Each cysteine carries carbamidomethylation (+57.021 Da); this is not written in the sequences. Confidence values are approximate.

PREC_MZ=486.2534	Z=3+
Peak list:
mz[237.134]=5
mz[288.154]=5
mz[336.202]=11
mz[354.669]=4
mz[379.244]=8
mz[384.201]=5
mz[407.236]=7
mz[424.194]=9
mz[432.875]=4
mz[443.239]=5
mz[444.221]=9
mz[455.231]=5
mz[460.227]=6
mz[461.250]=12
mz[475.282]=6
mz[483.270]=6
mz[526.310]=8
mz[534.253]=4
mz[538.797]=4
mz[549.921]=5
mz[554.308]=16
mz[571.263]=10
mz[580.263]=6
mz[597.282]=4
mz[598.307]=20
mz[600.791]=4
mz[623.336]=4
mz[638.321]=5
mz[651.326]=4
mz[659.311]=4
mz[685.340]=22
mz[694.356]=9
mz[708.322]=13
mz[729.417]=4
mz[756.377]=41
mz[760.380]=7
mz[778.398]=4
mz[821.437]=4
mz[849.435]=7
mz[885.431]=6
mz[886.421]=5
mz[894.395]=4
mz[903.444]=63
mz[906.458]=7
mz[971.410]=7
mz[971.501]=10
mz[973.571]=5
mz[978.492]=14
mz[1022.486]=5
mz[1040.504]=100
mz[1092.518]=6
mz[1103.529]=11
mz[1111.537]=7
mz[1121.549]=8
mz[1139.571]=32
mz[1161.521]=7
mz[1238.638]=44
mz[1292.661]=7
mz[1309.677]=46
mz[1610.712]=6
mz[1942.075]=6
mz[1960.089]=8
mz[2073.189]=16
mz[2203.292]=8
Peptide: FAVVHFASHQWK, 0.99
PTMs: none; Chemical formula: C71H97N19O15; Mass error: -1.9 ppm; Explained intensity: 66%; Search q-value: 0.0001; Species: Mus musculus; Precursor neutral mass: 1455.738 Da
Assignments:
461.250: y3
598.307: y4
685.340: y5
756.377: y6
903.444: y7
1040.504: y8
1139.571: y9
1238.638: y10
1309.677: y11
554.308: b5
443.239: y3-H2O
444.221: y3-NH3
885.431: y7-H2O
886.421: y7-NH3
1022.486: y8-H2O
1292.661: y11-NH3
978.492: b9-H2O
526.310: a5
237.134: internal-VH
336.202: internal-VVH
384.201: internal-VHF
407.236: internal-AVVH
424.194: internal-ASHQ
483.270: internal-VVHF

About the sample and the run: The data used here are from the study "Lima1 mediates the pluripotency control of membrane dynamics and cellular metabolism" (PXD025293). organism=Mus musculus. Proteins were cut into peptides with trypsin. Spectrometer: timsTOF Pro. Where isotope peaks gave a fragment's charge, it was converted to its singly charged m/z.